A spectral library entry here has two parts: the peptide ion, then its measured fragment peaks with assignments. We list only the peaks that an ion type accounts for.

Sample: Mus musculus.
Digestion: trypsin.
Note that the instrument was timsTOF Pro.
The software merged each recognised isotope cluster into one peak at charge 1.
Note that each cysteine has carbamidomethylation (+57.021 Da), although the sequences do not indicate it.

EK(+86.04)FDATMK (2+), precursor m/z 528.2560
278.156	2	y2
316.185	1	a2
326.170	19	b2-H2O
344.182	2	b2
361.187	3	y3-H2O
379.200	6	y3
432.224	2	y4-H2O
450.238	5	y4
463.734	2	y7^2
473.236	1	b3-H2O
565.264	6	y5
588.261	3	b4-H2O
659.301	3	b5-H2O
694.328	1	y6-H2O
712.331	100	y6
926.467	2	y7
1055.508	42	precursor
Conf.: good